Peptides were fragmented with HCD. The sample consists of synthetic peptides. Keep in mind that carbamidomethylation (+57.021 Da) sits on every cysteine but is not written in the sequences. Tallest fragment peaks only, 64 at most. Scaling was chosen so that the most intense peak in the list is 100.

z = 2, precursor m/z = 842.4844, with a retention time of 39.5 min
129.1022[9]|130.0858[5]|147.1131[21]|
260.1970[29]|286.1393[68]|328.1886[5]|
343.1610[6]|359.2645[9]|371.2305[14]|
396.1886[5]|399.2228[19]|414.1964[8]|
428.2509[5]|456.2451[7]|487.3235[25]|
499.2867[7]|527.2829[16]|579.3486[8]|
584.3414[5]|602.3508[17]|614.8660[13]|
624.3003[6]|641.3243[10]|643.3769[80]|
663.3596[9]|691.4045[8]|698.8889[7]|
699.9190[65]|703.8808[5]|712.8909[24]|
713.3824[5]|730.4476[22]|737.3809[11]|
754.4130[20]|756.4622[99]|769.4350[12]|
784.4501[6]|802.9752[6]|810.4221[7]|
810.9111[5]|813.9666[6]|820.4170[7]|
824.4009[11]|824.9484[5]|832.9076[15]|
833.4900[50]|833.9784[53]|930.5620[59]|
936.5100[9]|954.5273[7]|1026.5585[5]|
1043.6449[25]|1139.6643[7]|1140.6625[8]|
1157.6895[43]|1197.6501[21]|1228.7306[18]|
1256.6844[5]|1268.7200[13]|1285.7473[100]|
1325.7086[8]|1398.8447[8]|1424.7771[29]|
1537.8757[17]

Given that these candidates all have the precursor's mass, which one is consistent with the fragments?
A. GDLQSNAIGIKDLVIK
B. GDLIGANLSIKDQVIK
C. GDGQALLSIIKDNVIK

B fits best.

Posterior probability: 99%
Explained peaks: y1 = 147.1131; y2 = 260.1970; y3 = 359.2645; y4 = 487.3235; y5 = 602.3508; y6 = 730.4476; y8 = 930.5620; y9 = 1043.6449; y10 = 1157.6895; y10^2 = 579.3486; y11 = 1228.7306; y11^2 = 614.8660; y12 = 1285.7473; y12^2 = 643.3769; y13 = 1398.8447; y13^2 = 699.9190; y14^2 = 756.4622; y15^2 = 813.9666; b3 = 286.1393; b4 = 399.2228; b5 = 456.2451; b6 = 527.2829; b7 = 641.3243; b8 = 754.4130; b10 = 954.5273; b12 = 1197.6501; b13 = 1325.7086; b13^2 = 663.3596; b14 = 1424.7771; b14^2 = 712.8909; b15^2 = 769.4350; y1-H2O = 129.1022; y1-NH3 = 130.0858; y5-H2O = 584.3414; y10-NH3 = 1140.6625; y12-NH3 = 1268.7200; y13-NH3^2 = 691.4045; b7-NH3 = 624.3003; b8-NH3 = 737.3809; b10-H2O = 936.5100; b14-H2O^2 = 703.8808; a4 = 371.2305; a5 = 428.2509; a6 = 499.2867; precursor-NH3^2 = 833.9784; internal DQV = 343.1610